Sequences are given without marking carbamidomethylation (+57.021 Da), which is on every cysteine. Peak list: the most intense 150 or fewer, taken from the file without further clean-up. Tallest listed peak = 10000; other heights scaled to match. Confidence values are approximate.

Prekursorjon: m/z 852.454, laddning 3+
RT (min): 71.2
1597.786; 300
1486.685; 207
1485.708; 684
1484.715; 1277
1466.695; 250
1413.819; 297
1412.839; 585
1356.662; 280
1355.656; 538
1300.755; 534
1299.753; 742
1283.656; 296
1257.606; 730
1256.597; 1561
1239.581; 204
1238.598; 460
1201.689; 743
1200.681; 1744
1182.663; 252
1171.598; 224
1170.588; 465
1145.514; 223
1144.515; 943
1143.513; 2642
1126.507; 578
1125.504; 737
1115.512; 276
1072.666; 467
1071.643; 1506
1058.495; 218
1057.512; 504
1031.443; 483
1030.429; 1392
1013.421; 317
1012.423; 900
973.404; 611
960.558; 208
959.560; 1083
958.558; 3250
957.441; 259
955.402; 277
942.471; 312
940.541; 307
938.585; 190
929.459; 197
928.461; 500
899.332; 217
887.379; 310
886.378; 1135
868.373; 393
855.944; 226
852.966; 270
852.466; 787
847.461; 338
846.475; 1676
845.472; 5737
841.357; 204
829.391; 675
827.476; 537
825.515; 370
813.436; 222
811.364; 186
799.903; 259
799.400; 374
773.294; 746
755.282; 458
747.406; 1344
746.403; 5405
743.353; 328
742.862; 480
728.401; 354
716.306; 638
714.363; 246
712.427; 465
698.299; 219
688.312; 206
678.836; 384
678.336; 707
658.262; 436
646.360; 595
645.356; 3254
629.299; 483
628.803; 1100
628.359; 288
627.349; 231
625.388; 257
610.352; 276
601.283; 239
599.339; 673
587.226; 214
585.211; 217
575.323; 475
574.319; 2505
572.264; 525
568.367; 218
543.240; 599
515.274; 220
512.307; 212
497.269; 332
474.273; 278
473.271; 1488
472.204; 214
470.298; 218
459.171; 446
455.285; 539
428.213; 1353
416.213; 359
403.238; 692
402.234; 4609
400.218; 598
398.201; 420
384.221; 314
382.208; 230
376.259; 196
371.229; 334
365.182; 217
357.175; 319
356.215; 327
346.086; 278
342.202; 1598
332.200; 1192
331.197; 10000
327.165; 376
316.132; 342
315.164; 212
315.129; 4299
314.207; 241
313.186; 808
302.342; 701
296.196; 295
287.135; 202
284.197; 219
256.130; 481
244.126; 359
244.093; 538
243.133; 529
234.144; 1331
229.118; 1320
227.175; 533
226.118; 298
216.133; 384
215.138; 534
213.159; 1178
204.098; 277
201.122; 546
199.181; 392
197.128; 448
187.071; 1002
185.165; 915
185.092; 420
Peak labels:
y2	234.144
y3	331.197
y4	402.234
y5	473.271
y6	574.319
y7	645.356
y8	746.403
y9	845.472
y10	958.558
y11	1071.643
y12	1200.681
y13	1299.753
y14	1412.839
b2	187.071
b3	315.129
b4	428.213
b5	543.240
b6	658.262
b7	773.294
b8	886.378
b9	973.404
b10	1030.429
b11	1143.513
b12	1256.597
b13	1355.656
b14	1484.715
b15	1597.786
y2-H2O	216.133
y3-H2O	313.186
y4-H2O	384.221
y7-H2O	627.349
y10-H2O	940.541
y12-H2O	1182.663
b7-H2O	755.282
b8-H2O	868.373
b9-H2O	955.402
b10-H2O	1012.423
b11-H2O	1125.504
b12-H2O	1238.598
b12-NH3	1239.581
b14-H2O	1466.695
a3	287.135
a4	400.218
internal PS	185.092
internal LV-CO	185.165
internal IL-CO	199.181
internal LS	201.122
internal LV	213.159
internal EI-CO	215.138
internal IL	227.175
internal ID	229.118
internal EI	243.133
internal DQ	244.093
internal APS	256.130
internal GIL	284.197
internal LVT-H2O	296.196
internal LVT	314.207
internal ATAA	315.164
internal AAPS	327.165
internal LVE	342.202
internal DDD	346.086
internal EIL	356.215
internal DQI	357.175
internal LSGI	371.229
internal ILVE	455.285
internal IDDD	459.171
internal DQID	472.204
b3 isotope	316.132
y3 isotope	332.200
y4 isotope	403.238
y5 isotope	474.273
y6 isotope	575.323
y7 isotope	646.360
y8 isotope	747.406
y9 isotope	846.475
b8 isotope	887.379
y10 isotope	959.560
y10 2nd isotope	960.558
b10-H2O isotope	1013.421
b11-H2O isotope	1126.507
b11 isotope	1144.515
b11 2nd isotope	1145.514
y12 isotope	1201.689
b12 isotope	1257.606
y13 isotope	1300.755
b13 isotope	1356.662
b14 isotope	1485.708
Call: ADQIDDDLSGILVEILVTATAAPSK [99%]
Elemental formula: C111H187N27O41
Monoisotopic mass: 2554.3378 Da
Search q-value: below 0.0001
Stretches of unproven order: A1-D2, S24-K25

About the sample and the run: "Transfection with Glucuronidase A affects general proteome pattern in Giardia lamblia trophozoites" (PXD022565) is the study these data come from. Biological source: Giardia duodenalis assemblage B. Conditions of this sample: strain: WBC6; material: trophozoites; genotype: wild type (untransfected); medium: modified TYI-S-33. The proteins were cleaved with trypsin. Data were collected with HCD fragmentation on Q Exactive HF.